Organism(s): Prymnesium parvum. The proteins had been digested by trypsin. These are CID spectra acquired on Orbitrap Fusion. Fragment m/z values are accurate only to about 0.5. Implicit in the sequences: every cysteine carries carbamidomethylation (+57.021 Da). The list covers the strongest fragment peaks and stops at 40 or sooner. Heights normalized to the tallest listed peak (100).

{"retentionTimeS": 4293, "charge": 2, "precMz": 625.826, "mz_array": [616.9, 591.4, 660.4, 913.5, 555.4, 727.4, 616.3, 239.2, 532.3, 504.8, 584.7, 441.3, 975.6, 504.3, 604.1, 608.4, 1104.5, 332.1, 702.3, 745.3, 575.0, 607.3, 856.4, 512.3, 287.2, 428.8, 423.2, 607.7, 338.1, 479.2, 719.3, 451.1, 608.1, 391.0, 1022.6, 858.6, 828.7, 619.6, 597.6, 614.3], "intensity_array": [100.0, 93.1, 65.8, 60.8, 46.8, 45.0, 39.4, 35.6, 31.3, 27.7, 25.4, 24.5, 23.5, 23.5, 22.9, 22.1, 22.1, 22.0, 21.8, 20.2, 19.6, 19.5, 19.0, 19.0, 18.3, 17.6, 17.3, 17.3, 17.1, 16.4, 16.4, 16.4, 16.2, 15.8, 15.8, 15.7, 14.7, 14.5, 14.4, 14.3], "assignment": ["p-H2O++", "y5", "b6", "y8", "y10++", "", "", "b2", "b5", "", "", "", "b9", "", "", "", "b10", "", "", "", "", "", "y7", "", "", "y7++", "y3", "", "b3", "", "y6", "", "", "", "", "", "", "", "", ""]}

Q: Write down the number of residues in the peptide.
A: Length: 11 residues.

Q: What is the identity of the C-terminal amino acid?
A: Lysine (K)

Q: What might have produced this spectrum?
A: (+27.99)-LPVGHQPAFEK
Reliability: 0.85
Runners-up: something unlisted (0.15)

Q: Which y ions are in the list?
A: y3, y5, y6, y7, y8 and y10.

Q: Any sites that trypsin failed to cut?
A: No.

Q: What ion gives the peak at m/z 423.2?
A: At m/z 423.2: y3, corresponding to the last 3 residues (FEK), charge 1+.

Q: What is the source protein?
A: CSD domain-containing protein (AB1Y20_000256, A0AB34K7L4), residues 75 to 85.